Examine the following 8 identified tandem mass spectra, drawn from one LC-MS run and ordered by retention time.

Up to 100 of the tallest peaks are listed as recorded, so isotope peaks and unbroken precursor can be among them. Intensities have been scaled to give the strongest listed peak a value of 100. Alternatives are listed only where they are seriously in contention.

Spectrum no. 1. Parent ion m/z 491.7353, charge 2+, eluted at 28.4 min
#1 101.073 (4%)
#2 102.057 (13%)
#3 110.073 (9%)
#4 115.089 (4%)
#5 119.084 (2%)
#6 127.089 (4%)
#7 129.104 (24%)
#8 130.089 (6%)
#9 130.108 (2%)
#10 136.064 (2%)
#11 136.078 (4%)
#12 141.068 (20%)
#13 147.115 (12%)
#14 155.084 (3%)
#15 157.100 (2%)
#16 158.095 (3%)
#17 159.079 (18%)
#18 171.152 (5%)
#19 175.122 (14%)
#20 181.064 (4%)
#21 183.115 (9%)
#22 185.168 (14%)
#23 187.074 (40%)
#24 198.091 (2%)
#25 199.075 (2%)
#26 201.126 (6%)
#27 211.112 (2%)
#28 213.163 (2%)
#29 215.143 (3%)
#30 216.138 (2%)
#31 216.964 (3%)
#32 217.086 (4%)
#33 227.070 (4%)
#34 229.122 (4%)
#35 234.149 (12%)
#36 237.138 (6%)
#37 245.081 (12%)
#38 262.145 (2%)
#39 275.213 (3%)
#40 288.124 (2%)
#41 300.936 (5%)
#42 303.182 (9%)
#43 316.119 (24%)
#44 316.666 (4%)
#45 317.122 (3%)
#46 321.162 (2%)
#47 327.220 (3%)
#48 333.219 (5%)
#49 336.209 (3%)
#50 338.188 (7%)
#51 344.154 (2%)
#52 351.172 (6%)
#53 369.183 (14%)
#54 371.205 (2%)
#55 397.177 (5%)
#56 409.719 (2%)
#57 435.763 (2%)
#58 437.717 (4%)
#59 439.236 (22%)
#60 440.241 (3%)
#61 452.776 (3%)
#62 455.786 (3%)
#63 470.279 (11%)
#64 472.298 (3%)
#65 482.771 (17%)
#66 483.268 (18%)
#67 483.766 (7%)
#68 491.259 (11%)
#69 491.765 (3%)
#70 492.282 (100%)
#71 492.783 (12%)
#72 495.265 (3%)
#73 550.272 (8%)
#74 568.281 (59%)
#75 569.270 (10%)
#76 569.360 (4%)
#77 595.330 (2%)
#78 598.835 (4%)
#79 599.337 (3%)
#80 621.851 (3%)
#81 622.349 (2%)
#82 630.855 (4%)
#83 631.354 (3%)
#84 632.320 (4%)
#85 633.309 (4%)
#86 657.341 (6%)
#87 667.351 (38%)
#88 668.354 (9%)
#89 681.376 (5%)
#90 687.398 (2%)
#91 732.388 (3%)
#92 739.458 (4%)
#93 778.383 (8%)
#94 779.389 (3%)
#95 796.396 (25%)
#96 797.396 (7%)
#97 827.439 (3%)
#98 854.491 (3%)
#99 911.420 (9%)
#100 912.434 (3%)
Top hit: ADEVETYR [99%]
Formula: C41H63N11O17
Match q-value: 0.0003
Protein match: ABC transporter ATP-binding protein (oppF, A0A1D2KE04)
Labelled peaks:
102.057: imm. E
136.078: imm. Y
158.095: y1-17
159.079: a2
175.122: y1
187.074: b2
201.126: int EV-28
211.112: int EV-18
217.086: int DE-28
227.070: int DE-18
229.122: int EV
245.081: int DE
288.124: a3
316.119: b3
317.122: b3 13C
321.162: y2-17
338.188: y2
397.177: b4-18
439.236: y3
440.241: y3 13C
550.272: y4-18
568.281: y4
667.351: y5
668.354: y5 13C
778.383: y6-18
779.389: y6-18 13C
796.396: y6
797.396: y6 13C
911.420: y7
Likely also present: QDGLVHVSK/2 at m/z 491.78, with y1 147.115, y2 234.149, y3 333.219, y4 470.279, y7 739.458, y8 854.491

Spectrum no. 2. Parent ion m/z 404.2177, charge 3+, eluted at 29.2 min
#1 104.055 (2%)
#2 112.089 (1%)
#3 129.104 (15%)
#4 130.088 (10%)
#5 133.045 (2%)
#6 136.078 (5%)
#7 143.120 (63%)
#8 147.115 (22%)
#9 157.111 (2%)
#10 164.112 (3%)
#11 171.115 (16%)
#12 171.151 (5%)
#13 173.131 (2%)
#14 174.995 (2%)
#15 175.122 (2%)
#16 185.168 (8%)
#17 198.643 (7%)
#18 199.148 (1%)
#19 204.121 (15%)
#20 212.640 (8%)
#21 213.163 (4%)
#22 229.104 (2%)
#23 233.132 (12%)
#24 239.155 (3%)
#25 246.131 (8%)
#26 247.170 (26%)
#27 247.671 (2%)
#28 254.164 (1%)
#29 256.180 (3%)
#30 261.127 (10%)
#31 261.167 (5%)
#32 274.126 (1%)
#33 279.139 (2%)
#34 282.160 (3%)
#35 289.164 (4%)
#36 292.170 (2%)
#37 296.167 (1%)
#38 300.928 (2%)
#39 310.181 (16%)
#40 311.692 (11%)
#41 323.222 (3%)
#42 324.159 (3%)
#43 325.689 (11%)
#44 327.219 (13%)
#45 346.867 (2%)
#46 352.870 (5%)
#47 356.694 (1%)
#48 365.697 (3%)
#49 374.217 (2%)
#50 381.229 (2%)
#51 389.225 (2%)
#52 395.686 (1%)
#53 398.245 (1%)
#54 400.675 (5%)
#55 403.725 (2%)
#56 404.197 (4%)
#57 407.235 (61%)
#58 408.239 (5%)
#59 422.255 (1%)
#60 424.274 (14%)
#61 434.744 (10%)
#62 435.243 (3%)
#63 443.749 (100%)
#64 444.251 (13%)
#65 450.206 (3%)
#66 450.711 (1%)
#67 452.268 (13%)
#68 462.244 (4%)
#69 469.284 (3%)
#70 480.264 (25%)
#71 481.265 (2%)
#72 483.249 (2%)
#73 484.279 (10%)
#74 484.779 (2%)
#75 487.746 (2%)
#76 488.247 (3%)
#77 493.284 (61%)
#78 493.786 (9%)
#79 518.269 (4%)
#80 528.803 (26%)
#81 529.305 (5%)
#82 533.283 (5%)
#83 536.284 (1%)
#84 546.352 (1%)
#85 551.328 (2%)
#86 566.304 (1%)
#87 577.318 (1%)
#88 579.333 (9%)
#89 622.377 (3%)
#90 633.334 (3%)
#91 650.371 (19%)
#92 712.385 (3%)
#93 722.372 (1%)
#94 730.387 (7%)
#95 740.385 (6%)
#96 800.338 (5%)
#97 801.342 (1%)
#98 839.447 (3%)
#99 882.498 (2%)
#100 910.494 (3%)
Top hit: VLVVSDNHGDR [90%]
Formula: C50H83N17O18
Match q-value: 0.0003
Labelled peaks:
112.089: imm. R-17
157.111: y1-18
175.122: y1
185.168: a2
213.163: b2
400.675: y7^2
450.206: y8^2
450.711: y8^2 13C
800.338: y7
801.342: y7 13C

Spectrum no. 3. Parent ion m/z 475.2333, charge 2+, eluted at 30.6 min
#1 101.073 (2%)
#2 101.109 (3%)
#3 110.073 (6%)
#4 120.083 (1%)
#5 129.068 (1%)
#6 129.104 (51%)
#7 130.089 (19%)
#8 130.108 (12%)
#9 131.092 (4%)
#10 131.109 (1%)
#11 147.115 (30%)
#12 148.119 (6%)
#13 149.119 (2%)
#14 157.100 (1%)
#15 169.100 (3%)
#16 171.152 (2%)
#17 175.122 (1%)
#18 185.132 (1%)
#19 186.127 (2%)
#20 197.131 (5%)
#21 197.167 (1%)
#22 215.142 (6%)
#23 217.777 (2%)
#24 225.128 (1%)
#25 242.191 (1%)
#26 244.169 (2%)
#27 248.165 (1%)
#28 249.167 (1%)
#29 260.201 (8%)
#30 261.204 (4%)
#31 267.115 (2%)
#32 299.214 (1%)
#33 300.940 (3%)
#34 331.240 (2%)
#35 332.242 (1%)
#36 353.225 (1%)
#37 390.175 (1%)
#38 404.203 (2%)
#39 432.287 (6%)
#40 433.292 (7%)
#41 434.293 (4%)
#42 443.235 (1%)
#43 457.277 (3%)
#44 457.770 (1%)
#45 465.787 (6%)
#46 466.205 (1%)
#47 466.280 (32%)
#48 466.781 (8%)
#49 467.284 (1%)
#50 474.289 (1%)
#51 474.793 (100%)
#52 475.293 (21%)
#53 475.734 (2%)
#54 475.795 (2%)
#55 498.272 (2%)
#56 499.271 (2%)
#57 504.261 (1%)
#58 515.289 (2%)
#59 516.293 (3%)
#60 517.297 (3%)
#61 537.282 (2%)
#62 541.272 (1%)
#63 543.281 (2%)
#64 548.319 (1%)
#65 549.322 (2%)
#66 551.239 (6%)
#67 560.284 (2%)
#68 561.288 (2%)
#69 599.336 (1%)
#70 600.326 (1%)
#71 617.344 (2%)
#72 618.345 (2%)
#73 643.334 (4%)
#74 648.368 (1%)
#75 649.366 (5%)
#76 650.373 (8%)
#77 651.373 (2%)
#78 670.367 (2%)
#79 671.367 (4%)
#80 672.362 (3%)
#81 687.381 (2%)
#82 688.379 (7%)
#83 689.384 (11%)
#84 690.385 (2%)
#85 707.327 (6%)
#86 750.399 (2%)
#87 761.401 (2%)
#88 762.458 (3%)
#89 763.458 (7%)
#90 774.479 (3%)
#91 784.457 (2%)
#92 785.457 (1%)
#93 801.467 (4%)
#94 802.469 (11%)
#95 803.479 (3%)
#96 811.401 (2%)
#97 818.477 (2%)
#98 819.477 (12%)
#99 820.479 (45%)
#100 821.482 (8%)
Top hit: EIGVM[+15.9949]C[+57.0215]PK [98%]
Formula: C39H68N10O13S2
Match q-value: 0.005
Protein match: DNA topoisomerase 1 (topA, A0A1D2KVS2)
Labelled peaks:
101.109: imm. K
129.104: y1-18
130.089: y1-17
130.108: y1-18 13C
131.092: y1-17 13C
131.109: y1-18 13C2
147.115: y1
148.119: y1 13C
215.142: a2
225.128: b2-18
244.169: y2
404.203: y3
443.235: p-64^2
551.239: y4
643.334: y6-64
707.327: y6
Likely also present: KGLTDTALK/2 at m/z 473.79, with b2 186.127, y2 260.201, b3 299.214, y3 331.240, y4 432.287, b5 515.289, y6 648.368, b7 687.381, y8 818.477

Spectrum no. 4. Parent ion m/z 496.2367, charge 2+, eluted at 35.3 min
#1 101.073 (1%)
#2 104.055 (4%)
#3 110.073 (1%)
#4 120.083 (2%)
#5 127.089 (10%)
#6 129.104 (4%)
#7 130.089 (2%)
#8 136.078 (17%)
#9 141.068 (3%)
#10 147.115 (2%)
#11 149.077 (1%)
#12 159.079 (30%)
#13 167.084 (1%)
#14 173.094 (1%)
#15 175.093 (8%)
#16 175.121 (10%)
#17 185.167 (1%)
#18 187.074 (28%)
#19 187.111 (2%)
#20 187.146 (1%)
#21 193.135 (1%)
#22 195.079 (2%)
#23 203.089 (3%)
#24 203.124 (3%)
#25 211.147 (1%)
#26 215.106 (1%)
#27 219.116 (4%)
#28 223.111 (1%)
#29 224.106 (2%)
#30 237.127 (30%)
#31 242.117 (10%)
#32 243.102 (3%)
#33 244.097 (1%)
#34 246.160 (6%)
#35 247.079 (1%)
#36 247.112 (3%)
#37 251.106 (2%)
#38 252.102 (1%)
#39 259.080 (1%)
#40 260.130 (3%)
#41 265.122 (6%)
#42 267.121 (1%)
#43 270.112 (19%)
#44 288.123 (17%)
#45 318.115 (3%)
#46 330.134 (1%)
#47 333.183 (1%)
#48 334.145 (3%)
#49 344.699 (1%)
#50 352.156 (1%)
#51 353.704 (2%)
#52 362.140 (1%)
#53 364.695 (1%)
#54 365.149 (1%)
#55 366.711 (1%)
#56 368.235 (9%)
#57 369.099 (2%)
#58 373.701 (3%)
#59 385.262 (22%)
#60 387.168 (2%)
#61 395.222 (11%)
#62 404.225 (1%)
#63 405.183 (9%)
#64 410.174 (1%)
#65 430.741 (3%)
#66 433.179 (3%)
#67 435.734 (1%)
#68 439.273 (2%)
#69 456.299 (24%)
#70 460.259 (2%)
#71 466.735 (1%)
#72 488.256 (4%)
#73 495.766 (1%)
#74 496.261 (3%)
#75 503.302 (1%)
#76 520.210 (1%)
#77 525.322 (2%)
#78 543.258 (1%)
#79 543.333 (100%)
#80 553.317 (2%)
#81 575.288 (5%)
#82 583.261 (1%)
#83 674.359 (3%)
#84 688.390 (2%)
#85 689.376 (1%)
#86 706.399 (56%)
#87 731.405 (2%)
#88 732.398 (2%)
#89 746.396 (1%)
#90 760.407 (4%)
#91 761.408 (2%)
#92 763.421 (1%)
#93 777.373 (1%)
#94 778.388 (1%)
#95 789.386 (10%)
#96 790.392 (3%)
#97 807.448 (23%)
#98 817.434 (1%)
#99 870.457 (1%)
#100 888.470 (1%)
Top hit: AMDVDVDAR [90%]
Formula: C39H66N12O16S
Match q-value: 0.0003
Labelled peaks:
104.055: imm. M
175.093: a2
175.121: y1
203.089: b2
246.160: y2
318.115: b3
460.259: y4
575.288: y5
674.359: y6
789.386: y7
790.392: y7 13C

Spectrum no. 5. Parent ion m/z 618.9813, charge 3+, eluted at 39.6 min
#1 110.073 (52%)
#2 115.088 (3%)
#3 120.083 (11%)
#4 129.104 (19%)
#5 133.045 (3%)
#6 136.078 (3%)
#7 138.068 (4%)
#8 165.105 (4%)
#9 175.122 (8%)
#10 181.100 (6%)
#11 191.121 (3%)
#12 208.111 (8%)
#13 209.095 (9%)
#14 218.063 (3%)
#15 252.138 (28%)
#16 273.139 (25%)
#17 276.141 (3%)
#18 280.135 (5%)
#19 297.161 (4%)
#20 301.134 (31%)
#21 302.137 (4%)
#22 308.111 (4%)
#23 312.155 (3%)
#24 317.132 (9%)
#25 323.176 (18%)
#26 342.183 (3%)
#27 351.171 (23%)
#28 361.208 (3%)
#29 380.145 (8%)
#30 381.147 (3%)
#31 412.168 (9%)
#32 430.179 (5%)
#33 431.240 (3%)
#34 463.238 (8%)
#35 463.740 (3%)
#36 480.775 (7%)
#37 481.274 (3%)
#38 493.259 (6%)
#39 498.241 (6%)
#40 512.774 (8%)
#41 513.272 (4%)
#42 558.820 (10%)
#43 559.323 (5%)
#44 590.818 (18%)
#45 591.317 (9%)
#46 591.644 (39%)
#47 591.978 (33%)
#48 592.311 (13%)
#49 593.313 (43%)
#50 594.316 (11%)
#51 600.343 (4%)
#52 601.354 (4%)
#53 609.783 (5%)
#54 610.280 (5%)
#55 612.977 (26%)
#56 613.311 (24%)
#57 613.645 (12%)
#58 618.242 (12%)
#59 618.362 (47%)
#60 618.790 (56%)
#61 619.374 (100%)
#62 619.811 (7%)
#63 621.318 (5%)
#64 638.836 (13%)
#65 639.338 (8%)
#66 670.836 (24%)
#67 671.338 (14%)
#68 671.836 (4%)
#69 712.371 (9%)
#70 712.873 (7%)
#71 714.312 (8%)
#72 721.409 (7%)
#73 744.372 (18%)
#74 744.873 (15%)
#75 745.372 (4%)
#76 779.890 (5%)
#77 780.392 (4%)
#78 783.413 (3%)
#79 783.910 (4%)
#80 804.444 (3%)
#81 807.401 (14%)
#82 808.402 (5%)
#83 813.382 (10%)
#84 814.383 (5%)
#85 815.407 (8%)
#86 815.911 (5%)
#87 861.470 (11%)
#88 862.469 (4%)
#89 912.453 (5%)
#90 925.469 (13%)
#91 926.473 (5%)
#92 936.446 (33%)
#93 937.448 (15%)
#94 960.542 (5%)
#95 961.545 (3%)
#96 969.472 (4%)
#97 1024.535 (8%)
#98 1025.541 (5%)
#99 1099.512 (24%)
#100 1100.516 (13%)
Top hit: QPAAFC[+57.0215]GVVGM[+15.9949]KPTYGR [99%]
Formula: C81H127N23O23S2
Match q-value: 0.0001
Protein match: Glutamyl-tRNA(Gln) amidotransferase subunit A (gatA, A0A1D2L951)
Labelled peaks:
120.083: imm. F
133.045: imm. C(cam)
136.078: imm. Y
175.122: y1
208.111: b2-18
209.095: b2-17
280.135: b3-17
297.161: b3
317.132: int C[+57.0215]GV
351.171: b4-17
361.208: y6^2
431.240: y8-64^2
463.238: y8^2
463.740: y8^2 13C
480.775: y9-64^2
481.274: y9-64^2 13C
498.241: b5-17
512.774: y9^2
513.272: y9^2 13C
558.820: y11-64^2
559.323: y11-64^2 13C
590.818: y11^2
591.317: y11^2 13C
593.313: y5
594.316: y5 13C
612.977: p-18^3
613.311: p-18^3 13C
613.645: p-18^3 13C2
638.836: y12-64^2
639.338: y12-64^2 13C
670.836: y12^2
671.338: y12^2 13C
671.836: y12^2 13C2
712.371: y13-64^2
712.873: y13-64^2 13C
714.312: b7-18
721.409: y6
744.372: y13^2
744.873: y13^2 13C
745.372: y13^2 13C2
779.890: y14^2
780.392: y14^2 13C
783.413: y15-64^2
783.910: y15-64^2 13C
804.444: y7-64
813.382: b8-18
814.383: b8-18 13C
815.407: y15^2
815.911: y15^2 13C
861.470: y8-64
862.469: y8-64 13C
912.453: b9-18
925.469: y8
926.473: y8 13C
960.542: y9-64
961.545: y9-64 13C
969.472: b10-18
1024.535: y9
1025.541: y9 13C
Likely also present: HYEWQGFNR/2 at m/z 618.79, with b2 301.134, b3 430.179, y4 493.259, y5 621.318, y6 807.401, y7 936.446, y8 1099.512

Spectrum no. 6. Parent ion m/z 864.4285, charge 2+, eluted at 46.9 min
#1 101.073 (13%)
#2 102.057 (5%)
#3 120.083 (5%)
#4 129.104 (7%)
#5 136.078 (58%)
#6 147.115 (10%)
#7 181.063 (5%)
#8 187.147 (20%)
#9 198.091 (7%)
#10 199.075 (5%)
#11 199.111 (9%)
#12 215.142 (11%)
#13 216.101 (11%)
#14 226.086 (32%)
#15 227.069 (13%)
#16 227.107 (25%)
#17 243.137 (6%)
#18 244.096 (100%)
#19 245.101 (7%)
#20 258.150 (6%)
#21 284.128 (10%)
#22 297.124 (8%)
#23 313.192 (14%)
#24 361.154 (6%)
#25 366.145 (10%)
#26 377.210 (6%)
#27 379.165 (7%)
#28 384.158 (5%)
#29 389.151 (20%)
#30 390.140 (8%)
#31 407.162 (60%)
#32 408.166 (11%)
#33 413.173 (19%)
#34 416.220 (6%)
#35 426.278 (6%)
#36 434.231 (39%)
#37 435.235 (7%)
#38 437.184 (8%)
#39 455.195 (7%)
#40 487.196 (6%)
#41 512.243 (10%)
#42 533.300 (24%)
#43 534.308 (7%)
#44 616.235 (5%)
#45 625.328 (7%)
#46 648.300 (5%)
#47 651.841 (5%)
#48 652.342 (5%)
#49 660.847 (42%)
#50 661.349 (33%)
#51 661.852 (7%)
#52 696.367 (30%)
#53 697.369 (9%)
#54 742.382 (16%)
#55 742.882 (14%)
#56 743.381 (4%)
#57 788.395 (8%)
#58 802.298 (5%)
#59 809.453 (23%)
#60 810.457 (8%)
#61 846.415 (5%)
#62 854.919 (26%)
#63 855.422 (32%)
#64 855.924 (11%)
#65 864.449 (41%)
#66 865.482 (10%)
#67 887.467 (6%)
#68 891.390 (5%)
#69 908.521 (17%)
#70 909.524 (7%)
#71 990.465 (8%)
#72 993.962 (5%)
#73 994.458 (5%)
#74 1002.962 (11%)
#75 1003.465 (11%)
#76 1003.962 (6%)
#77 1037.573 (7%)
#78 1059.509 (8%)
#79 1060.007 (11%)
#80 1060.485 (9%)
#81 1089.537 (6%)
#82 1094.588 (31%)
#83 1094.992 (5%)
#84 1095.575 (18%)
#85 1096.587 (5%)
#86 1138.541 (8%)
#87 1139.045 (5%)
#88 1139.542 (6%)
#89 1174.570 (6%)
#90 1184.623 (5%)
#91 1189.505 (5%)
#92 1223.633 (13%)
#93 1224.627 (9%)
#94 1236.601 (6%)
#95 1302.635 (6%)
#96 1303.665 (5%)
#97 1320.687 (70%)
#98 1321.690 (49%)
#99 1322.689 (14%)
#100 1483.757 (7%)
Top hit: QDYPEGEVLYVGTEK isolated at M+1 [90%]
Formula: C77H115N17O28
Labelled peaks:
101.073: a1
102.057: imm. E
129.104: y1-18
136.078: imm. Y
147.115: y1
199.111: int PE-28
216.101: a2
226.086: b2-18
227.069: b2-17
227.107: int PE
244.096: b2
245.101: b2 13C
258.150: y2-18
284.128: int PEG
377.210: y3
379.165: a3
389.151: b3-18
407.162: b3
408.166: b3 13C
413.173: int PEGE
416.220: y4-18
434.231: y4
435.235: y4 13C
512.243: int PEGEV
533.300: y5
534.308: y5 13C
616.235: b5-17
625.328: int PEGEVL
651.841: y12-18^2
652.342: y12-18^2 13C
660.847: y12^2
661.349: y12^2 13C
661.852: y12^2 13C2
696.367: y6
697.369: y6 13C
742.382: y13^2
742.882: y13^2 13C
743.381: y13^2 13C2
802.298: b7-17
809.453: y7
810.457: y7 13C
854.919: p-18^2
855.422: p-18^2 13C
855.924: p-18^2 13C2
908.521: y8
909.524: y8 13C
1037.573: y9
1094.588: y10
1223.633: y11
1224.627: y11 13C
1303.665: y12-17
1320.687: y12
1321.690: y12 13C
1322.689: y12 13C2
1483.757: y13

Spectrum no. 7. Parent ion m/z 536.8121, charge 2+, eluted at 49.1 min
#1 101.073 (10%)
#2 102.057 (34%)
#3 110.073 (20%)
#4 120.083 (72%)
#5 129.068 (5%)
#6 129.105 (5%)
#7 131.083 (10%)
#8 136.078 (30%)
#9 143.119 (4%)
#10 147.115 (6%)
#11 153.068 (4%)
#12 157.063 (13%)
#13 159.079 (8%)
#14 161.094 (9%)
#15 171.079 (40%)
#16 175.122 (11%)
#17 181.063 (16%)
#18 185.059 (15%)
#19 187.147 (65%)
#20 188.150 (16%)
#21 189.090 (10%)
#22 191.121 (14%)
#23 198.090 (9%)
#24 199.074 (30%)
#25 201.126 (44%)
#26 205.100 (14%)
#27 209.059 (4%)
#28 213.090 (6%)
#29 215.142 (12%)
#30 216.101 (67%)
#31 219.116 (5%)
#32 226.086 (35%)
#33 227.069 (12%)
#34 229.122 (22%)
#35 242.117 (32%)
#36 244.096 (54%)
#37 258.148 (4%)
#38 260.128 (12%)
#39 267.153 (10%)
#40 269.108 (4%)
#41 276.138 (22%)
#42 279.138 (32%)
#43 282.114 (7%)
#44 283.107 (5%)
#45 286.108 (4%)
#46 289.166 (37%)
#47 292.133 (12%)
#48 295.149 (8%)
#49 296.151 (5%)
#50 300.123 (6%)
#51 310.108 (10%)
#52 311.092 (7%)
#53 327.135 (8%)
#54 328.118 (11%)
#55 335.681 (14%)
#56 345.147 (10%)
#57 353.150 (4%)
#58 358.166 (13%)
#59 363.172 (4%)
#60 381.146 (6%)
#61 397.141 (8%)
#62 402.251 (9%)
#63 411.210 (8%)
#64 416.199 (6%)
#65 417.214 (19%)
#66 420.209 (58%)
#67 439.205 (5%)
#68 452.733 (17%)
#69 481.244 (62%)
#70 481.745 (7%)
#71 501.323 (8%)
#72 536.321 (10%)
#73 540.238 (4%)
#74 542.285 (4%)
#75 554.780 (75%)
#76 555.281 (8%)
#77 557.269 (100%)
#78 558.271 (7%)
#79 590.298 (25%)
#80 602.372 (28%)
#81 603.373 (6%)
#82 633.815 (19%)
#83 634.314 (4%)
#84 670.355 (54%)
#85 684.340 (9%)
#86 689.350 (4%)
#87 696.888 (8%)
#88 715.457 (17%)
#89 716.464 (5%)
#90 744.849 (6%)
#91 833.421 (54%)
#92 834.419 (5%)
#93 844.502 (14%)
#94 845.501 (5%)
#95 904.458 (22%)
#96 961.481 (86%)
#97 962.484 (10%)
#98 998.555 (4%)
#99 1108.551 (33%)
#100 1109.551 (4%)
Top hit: DLEITVINR [90%]
Formula: C46H81N13O16
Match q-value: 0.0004
Protein match: Phosphate-binding protein (pstS, A0A1D2LUP7)
Labelled peaks:
102.057: imm. E
175.122: y1
201.126: a2
229.122: b2
289.166: y2
358.166: b3
402.251: y3
501.323: y4
602.372: y5
603.373: y5 13C
715.457: y6
716.464: y6 13C
844.502: y7
845.501: y7 13C
Likely also present: NETSAFGAYLHMGGR/3 at m/z 537.59, with b2 244.096, b3 345.147, y4 420.209, y5 557.269, y6 670.355, y7 833.421, y8 904.458, y9 961.481, y10 1108.551

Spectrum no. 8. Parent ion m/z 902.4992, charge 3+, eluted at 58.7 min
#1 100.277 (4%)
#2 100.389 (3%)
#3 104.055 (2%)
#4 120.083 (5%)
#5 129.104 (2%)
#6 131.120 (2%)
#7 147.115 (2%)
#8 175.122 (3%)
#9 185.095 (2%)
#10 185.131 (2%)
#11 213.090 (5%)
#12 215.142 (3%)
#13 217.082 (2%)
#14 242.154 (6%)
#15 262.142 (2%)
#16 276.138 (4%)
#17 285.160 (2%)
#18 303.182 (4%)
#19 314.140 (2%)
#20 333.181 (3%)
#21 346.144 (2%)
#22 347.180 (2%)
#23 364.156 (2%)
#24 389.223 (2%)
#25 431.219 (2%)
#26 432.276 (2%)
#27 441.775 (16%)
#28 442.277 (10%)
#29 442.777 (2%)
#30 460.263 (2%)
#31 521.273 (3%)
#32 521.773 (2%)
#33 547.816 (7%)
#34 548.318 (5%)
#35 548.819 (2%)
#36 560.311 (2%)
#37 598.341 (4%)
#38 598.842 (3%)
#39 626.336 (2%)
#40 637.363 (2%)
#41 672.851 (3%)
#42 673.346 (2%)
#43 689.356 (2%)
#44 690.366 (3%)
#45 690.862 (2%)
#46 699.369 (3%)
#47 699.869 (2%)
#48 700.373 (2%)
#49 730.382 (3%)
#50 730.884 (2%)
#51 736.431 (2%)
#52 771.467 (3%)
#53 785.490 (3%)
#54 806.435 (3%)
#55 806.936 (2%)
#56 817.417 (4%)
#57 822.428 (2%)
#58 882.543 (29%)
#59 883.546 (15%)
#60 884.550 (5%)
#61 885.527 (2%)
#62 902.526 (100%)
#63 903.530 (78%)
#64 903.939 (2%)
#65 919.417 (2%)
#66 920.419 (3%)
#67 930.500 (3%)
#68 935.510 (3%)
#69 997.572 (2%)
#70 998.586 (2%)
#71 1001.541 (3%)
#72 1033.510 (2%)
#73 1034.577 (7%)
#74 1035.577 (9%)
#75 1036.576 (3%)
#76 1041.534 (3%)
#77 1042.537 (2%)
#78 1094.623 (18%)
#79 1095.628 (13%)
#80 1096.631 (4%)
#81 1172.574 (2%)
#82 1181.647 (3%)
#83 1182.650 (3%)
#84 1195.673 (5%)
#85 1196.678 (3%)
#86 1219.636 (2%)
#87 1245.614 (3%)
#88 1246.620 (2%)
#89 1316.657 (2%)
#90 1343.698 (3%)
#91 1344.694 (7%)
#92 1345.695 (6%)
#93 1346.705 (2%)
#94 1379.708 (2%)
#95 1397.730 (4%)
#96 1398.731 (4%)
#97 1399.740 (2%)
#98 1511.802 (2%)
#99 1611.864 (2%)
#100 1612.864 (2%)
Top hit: LQQSVEHLVFSEITPDPPIETVVK [99%]
Formula: C123H197N29O39
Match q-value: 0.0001
Protein match: Alcohol dehydrogenase (eutG, A0A1D2KHZ6)
Labelled peaks:
120.083: imm. F
129.104: y1-18
147.115: y1
185.095: int PD-28
213.090: int PD
215.142: y4-17^2
242.154: b2
314.140: int TPD
346.144: int FSE-18
364.156: int FSE
431.219: int SEIT
441.775: y8^2
442.277: y8^2 13C
442.777: y8^2 13C2
547.816: y10^2
548.318: y10^2 13C
548.819: y10^2 13C2
598.341: y11^2
598.842: y11^2 13C
626.336: b11-17^2
637.363: int PPIETV
690.366: b12-18^2
690.862: b12-18^2 13C
699.369: b12^2
699.869: b12^2 13C
700.373: b12^2 13C2
785.490: y7
806.435: b14^2
806.936: b14^2 13C
822.428: b7
882.543: y8
883.546: y8 13C
884.550: y8 13C2
935.510: b8
997.572: y9
1034.577: b9
1094.623: y10
1095.628: y10 13C
1096.631: y10 13C2
1181.647: b10
1182.650: b10 13C
1195.673: y11
1196.678: y11 13C
1379.708: b12-18
1397.730: b12
1398.731: b12 13C
1399.740: b12 13C2
1611.864: b14
1612.864: b14 13C
Likely also present: GAFLAPTLLGNVDNNMR/2 at m/z 901.98, with y1 175.122, b3 276.138, b4 389.223, b5 460.263, y8 919.417, y12 1343.698

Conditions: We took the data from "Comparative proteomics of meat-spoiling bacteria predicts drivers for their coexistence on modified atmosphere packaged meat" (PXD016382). Experimental condition: material: bacterial cells; medium: meat simulation medium; time: exponential growth phase. The peptides result from digestion with trypsin. Fragmentation: HCD; instrument: Q Exactive HF-X.